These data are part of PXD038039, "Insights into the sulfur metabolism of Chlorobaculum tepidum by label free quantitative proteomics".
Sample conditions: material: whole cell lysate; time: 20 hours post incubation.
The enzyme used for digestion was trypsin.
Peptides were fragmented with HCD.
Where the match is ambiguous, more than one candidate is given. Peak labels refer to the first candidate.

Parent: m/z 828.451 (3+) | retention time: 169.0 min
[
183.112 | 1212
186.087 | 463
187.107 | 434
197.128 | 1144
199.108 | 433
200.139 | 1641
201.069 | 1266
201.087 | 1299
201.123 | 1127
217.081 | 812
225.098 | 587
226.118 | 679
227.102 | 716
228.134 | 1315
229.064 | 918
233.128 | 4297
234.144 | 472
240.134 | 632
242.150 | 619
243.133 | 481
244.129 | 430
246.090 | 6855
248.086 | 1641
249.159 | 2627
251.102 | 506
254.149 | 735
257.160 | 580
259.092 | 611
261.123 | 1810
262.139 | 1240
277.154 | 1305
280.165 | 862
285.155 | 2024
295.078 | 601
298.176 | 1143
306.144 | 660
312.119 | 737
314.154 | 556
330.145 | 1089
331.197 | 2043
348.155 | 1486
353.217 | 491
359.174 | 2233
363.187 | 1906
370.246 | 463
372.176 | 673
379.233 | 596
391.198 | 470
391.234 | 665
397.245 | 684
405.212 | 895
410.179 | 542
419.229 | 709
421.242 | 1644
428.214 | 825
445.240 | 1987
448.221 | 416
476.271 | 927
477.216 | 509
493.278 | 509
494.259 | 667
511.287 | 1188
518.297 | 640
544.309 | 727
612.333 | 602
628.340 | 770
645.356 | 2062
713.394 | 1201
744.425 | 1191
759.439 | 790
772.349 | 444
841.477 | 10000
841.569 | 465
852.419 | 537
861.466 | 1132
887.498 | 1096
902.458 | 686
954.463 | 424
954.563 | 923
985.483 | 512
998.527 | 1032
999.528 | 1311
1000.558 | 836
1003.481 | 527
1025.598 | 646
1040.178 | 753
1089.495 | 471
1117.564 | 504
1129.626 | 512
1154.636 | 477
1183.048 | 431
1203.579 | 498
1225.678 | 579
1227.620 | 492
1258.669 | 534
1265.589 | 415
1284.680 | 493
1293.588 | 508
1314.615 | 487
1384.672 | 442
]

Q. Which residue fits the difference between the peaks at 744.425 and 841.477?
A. The interval measures 97.052 and matches proline (P), residue mass 97.053.

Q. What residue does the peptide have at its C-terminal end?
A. Lysine, i.e. K.

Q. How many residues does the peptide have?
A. A total of 23 residues.

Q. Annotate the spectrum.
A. 234.144 y2 | 331.197 y3 | 445.240 y4 | 544.309 y5 | 645.356 y6 | 744.425 y7 | 841.477 y8 | 421.242 y8²⁺ | 954.563 y9 | 1025.598 y10 | 1154.636 y11 | 1225.678 y12 | 201.123 b2 | 419.229 b4 | 518.297 b5 | 759.439 b7 | 887.498 b8 | 1129.626 b10 | 1258.669 b11 | 428.214 y4-NH3 | 183.112 b2-H2O | 254.149 b3-H2O | 628.340 b6-H2O | 391.234 a4 | 280.165 internal PVT-H2O | 298.176 internal PVT | 306.144 internal SAF | 372.176 internal LEE | 397.245 internal PVTV | 405.212 internal SAFV | 511.287 internal PVTVN

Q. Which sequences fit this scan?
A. ISAFVQLQLEEAEALPVTVNPSK
Match confidence: very high

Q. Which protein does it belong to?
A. YicC family protein (CT0246, Q8KFS6), residues 62 to 84.

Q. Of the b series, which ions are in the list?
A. b2, b4, b5, b7, b8, b10 and b11.